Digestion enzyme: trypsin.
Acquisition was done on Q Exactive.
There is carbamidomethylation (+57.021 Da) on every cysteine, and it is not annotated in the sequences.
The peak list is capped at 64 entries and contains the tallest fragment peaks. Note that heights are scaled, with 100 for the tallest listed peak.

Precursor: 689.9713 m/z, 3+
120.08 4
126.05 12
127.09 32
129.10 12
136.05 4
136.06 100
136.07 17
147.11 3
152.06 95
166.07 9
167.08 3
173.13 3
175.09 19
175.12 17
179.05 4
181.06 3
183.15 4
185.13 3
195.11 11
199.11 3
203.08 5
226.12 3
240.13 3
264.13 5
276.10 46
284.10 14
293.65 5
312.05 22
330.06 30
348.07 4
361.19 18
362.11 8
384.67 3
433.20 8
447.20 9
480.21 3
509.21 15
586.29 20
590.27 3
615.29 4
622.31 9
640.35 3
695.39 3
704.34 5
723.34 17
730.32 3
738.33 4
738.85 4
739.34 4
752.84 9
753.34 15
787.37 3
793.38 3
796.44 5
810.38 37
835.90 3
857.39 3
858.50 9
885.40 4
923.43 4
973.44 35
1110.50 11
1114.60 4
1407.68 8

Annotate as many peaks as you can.
y(1) (175.12), y(4) (509.21), y(5) (622.31), y(6) (723.34), y(7) (810.38), y(8) (973.44), y(9) (1110.50), y(12) (1407.68), y(12)²⁺ (704.34), b(2) (203.08), y(13)-H3PO4²⁺ (738.85), y(14)-H3PO4²⁺ (787.37), y(15)-H3PO4²⁺ (835.90), a(2) (175.09), internal-PPS[Phospho] (362.11), imm(Y) (136.07)

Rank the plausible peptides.
AMPPPS[Phospho]PSLHYSTLSCSR - 99%

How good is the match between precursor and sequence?
Using the theoretical m/z of 689.9724, one obtains an error of -1.7 ppm.

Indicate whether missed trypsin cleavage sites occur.
No.